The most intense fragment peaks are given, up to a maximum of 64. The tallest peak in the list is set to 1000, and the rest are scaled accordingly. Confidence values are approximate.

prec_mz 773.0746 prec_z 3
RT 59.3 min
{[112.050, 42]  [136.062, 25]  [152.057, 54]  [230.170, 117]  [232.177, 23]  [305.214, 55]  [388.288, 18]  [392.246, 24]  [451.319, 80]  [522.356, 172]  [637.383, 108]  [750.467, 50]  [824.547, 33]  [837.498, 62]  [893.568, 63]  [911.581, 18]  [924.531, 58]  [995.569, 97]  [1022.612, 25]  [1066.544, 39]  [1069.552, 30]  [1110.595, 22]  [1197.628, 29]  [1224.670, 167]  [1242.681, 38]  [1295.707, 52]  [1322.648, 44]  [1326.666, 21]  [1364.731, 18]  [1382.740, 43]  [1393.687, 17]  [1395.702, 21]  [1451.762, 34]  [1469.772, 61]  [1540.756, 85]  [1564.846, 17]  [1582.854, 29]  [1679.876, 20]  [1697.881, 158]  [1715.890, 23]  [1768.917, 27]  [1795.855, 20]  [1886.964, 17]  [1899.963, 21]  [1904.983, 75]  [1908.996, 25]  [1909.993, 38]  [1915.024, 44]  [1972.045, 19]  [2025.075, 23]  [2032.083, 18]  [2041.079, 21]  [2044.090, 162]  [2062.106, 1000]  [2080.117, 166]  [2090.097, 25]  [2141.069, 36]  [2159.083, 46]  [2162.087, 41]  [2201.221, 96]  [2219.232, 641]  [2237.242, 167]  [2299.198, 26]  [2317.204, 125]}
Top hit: [TMTpro]-SK[TMTpro]S[Phospho]ESDASSLDAK[TMTpro] - 95%
PTMs: a TMTpro tag on the N-terminus, a TMTpro tag on K2, phosphorylation on S3 and a TMTpro tag on K13 | Mass error: -0.5 ppm | Bond coverage: 12 of 12 | Measured neutral mass: 2316.202 Da | Order taken from the database: none
Marked peaks: 305.214 intact tag, 392.246 b1, 451.319 y1, 522.356 y2, 637.383 y3, 750.467 y4, 824.547 b2, 837.498 y5, 893.568 b3-H3PO4, 924.531 y6, 995.569 y7, 1022.612 b4-H3PO4, 1110.595 y8, 1197.628 y9, 1224.670 b6-H3PO4, 1295.707 b7-H3PO4, 1322.648 b6, 1326.666 y10, 1382.740 b8-H3PO4, 1393.687 b7, 1395.702 y11-H3PO4, 1469.772 b9-H3PO4, 1582.854 b10-H3PO4, 1697.881 b11-H3PO4, 1768.917 b12-H3PO4, 1795.855 b11, 2317.204 precursor

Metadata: Taxonomy: Rattus norvegicus. Experimental condition: material: hippocampus; time: young adult (8 weeks old at start); extract: phosphopeptide enrichment; tmt mix: ethanol gavage and water gavage rats; fraction: 10. Enzymatic digestion was performed using trypsin. Instrument of acquisition: Q Exactive HF.